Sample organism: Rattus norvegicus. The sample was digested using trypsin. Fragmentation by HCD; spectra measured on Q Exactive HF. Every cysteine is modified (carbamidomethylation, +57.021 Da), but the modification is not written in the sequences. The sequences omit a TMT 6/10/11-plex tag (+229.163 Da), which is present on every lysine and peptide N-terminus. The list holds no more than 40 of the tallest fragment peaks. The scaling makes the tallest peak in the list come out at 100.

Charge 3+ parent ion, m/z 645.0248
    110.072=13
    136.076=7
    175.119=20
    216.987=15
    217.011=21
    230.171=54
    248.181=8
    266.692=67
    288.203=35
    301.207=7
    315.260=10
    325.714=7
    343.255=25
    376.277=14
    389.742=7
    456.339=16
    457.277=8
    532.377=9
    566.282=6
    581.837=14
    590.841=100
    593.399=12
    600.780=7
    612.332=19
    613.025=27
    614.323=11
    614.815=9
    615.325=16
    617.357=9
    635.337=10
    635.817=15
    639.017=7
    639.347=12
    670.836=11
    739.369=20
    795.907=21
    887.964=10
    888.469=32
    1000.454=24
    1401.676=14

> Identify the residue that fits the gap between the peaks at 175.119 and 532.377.
It works out to 357.258, which fits lysine (K) with a TMT 6/10/11-plex tag (residue mass 357.258).

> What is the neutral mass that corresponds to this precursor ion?
Applying (m/z − 1.00728) × 3 yields 1932.053 Da.

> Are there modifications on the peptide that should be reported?
Nope.

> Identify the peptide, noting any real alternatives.
- IIHGAGYSEEDKR [99%]

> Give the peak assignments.
imm. H at 110.07 | imm. Y at 136.08 | y1 at 175.12 | tag ion at 230.17 | y2 2+ at 266.69 | a1 at 315.26 | b4 2+ at 325.71 | b1 at 343.26 | b6 2+ at 389.74 | b2 at 456.34 | y2 at 532.38 | b3 at 593.40 | parent-H2O 3+ at 639.02 | parent-NH3 3+ at 639.35 | y10 2+ at 670.84 | y11 2+ at 739.37 | y12 2+ at 795.91 | y5-NH3 at 888.47 | b11 at 1401.68

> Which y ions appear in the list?
y1, y2, y10, y11 and y12.

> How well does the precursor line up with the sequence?
The mass error is +2.8 ppm, as the calculated m/z is 645.0230.